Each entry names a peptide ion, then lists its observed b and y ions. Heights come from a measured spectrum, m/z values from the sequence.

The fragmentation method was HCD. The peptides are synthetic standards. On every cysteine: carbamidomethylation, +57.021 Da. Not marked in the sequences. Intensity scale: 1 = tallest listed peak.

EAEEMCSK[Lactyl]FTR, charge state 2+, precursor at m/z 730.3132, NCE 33
175.119: 0.406 = y(1)
201.087: 0.375 = b(2)
276.167: 0.339 = y(2)
330.130: 0.229 = b(3)
423.235: 0.489 = y(3)
459.172: 0.089 = b(4)
590.213: 0.020 = b(5)
623.351: 0.295 = y(4)
710.383: 1.000 = y(5)

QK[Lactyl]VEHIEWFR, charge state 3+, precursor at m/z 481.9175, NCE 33
175.119: 0.264 = y(1)
322.187: 0.122 = y(2)
329.182: 0.055 = b(2)
404.222: 0.017 = b(6)²⁺
428.250: 0.014 = b(3)
444.230: 0.418 = y(6)²⁺
508.267: 0.517 = y(3)
508.751: 0.107 = y(7)²⁺
557.293: 0.025 = b(4)
558.285: 0.153 = y(8)²⁺
637.309: 1.000 = y(4)
658.343: 0.066 = y(9)²⁺
694.352: 0.021 = b(5)
750.393: 0.570 = y(5)
887.452: 0.164 = y(6)
1016.495: 0.086 = y(7)

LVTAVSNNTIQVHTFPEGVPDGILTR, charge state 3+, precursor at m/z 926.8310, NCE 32
175.119: 1.000 = y(1)
213.160: 0.829 = b(2)
314.207: 0.323 = b(3)
385.245: 0.297 = b(4)
389.251: 0.080 = y(3)
464.267: 0.012 = y(9)²⁺
484.313: 0.057 = b(5)
559.356: 0.384 = y(5)
571.345: 0.043 = b(6)
577.314: 0.150 = y(11)²⁺
650.848: 0.023 = y(12)²⁺
674.383: 0.014 = y(6)
701.372: 0.079 = y(13)²⁺
769.902: 0.060 = y(14)²⁺
771.436: 0.408 = y(7)
799.431: 0.029 = b(8)
813.436: 0.033 = b(15)²⁺
819.436: 0.016 = y(15)²⁺
870.504: 0.069 = y(8)
883.465: 0.019 = y(16)²⁺
926.484: 0.028 = b(17)²⁺
1047.553: 0.099 = y(19)²⁺
1148.090: 0.115 = y(21)²⁺
1153.621: 0.420 = y(11)
1300.690: 0.123 = y(12)
1302.687: 0.095 = b(25)²⁺
1401.737: 0.120 = y(13)
1538.796: 0.026 = y(14)

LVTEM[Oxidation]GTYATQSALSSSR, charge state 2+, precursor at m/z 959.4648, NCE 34
175.119: 0.239 = y(1)
213.160: 0.350 = b(2)
262.151: 0.125 = y(2)
314.207: 0.109 = b(3)
349.183: 0.193 = y(3)
436.215: 0.497 = y(4)
549.299: 0.172 = y(5)
620.336: 0.143 = y(6)
707.368: 0.470 = y(7)
835.427: 0.355 = y(8)
936.474: 0.749 = y(9)
1007.512: 0.977 = y(10)
1170.575: 0.746 = y(11)
1271.623: 0.235 = y(12)
1328.644: 1.000 = y(13)
1475.679: 0.198 = y(14)

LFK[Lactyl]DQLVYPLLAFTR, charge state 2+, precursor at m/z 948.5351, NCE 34
175.119: 0.245 = y(1)
261.160: 0.063 = b(2)
423.235: 0.059 = y(3)
461.276: 0.183 = b(3)
494.272: 0.165 = y(4)
576.303: 0.101 = b(4)
704.361: 0.102 = b(5)
817.493: 0.775 = y(7)
980.556: 1.000 = y(8)
1079.625: 0.890 = y(9)
1192.709: 0.436 = y(10)
1320.767: 0.201 = y(11)
1435.794: 0.439 = y(12)
1635.911: 0.078 = y(13)

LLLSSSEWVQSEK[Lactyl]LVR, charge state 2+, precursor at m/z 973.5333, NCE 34
175.119: 1.000 = y(1)
227.175: 0.902 = b(2)
340.259: 0.113 = b(3)
387.271: 0.162 = y(3)
587.388: 0.302 = y(4)
716.430: 0.123 = y(5)
803.462: 0.549 = y(6)
931.521: 0.849 = y(7)
1030.589: 0.688 = y(8)
1216.668: 0.645 = y(9)
1345.711: 0.300 = y(10)
1432.743: 0.371 = y(11)
1519.775: 0.291 = y(12)
1606.807: 0.296 = y(13)
1719.891: 0.141 = y(14)

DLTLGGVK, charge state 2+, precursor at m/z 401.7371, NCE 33
147.113: 0.503 = y(1)
229.118: 0.308 = b(2)
246.181: 0.140 = y(2)
303.203: 0.177 = y(3)
330.166: 0.058 = b(3)
360.224: 0.750 = y(4)
473.308: 0.407 = y(5)
574.356: 1.000 = y(6)

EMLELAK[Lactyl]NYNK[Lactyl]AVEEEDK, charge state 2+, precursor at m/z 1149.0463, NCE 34
147.113: 0.280 = y(1)
261.090: 1.000 = b(2)
262.140: 0.442 = y(2)
374.174: 0.507 = b(3)
391.182: 0.382 = y(3)
503.217: 0.423 = b(4)
520.225: 0.431 = y(4)
649.268: 0.704 = y(5)
748.336: 0.671 = y(6)
819.373: 0.782 = y(7)
1019.489: 0.287 = y(8)
1133.532: 0.508 = y(9)
1296.595: 0.319 = y(10)
1410.638: 0.601 = y(11)
1610.754: 0.243 = y(12)
1681.792: 0.231 = y(13)

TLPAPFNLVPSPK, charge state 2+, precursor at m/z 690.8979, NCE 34
147.113: 1.000 = y(1)
215.139: 0.157 = b(2)
244.166: 0.219 = y(2)
383.229: 0.130 = b(4)
428.250: 0.329 = y(4)
527.319: 0.102 = y(5)
640.403: 0.574 = y(6)
1069.604: 0.099 = y(10)

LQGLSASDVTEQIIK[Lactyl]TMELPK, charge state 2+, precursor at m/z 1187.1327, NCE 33
147.113: 0.135 = y(1)
242.150: 0.669 = b(2)
244.166: 0.729 = y(2)
299.171: 1.000 = b(3)
357.250: 0.195 = y(3)
412.255: 0.078 = b(4)
486.292: 0.095 = y(4)
499.287: 0.046 = b(5)
570.325: 0.047 = b(6)
617.333: 0.185 = y(5)
718.380: 0.403 = y(6)
772.384: 0.085 = b(8)
871.452: 0.047 = b(9)
918.496: 0.388 = y(7)
1031.581: 0.430 = y(8)
1101.542: 0.082 = b(11)
1144.665: 0.215 = y(9)
1272.723: 0.178 = y(10)
1342.685: 0.078 = b(13)
1401.766: 0.175 = y(11)
1502.813: 0.425 = y(12)
1601.882: 0.132 = y(13)
1716.909: 0.088 = y(14)
1803.941: 0.216 = y(15)
1874.978: 0.096 = y(16)
1962.010: 0.153 = y(17)

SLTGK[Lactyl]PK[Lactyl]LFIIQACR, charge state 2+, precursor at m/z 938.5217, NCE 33
175.119: 0.980 = y(1)
201.123: 0.847 = b(2)
302.171: 0.447 = b(3)
359.193: 1.000 = b(4)
559.309: 0.256 = b(5)
1317.735: 0.366 = y(10)

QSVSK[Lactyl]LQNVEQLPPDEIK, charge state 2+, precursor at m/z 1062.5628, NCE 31
147.113: 0.076 = y(1)
260.197: 0.007 = y(2)
315.166: 0.005 = b(3)
389.239: 0.025 = y(3)
601.319: 0.091 = y(5)
641.338: 0.021 = y(11)²⁺
698.372: 1.000 = y(6)
705.367: 0.006 = y(12)²⁺
762.407: 0.005 = b(13)²⁺
811.456: 0.075 = y(7)
843.457: 0.012 = b(7)
868.447: 0.014 = b(15)²⁺
1056.568: 0.034 = b(9)
1068.557: 0.099 = y(9)
1167.626: 0.051 = y(10)
1281.668: 0.104 = y(11)
1313.670: 0.045 = b(11)
1409.727: 0.098 = y(12)
1522.811: 0.063 = y(13)
1523.806: 0.037 = b(13)
1809.959: 0.006 = y(15)

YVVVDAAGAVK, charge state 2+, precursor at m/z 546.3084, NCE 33
147.113: 0.686 = y(1)
246.181: 0.069 = y(2)
263.139: 0.061 = b(2)
317.218: 0.074 = y(3)
374.240: 0.036 = y(4)
516.314: 0.043 = y(6)
718.377: 1.000 = b(7)
730.409: 0.211 = y(8)
829.478: 0.033 = y(9)
945.504: 0.043 = b(10)

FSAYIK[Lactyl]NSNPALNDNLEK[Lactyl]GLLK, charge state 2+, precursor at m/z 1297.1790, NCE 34
147.113: 0.311 = y(1)
235.108: 0.458 = b(2)
260.197: 0.344 = y(2)
306.145: 0.863 = b(3)
430.302: 0.890 = y(4)
469.208: 0.625 = b(4)
582.292: 0.228 = b(5)
630.419: 0.854 = y(5)
759.461: 0.396 = y(6)
782.408: 0.208 = b(6)
872.545: 0.202 = y(7)
986.588: 0.291 = y(8)
1101.615: 0.329 = y(9)
1215.658: 0.506 = y(10)
1328.742: 0.284 = y(11)
1496.832: 1.000 = y(13)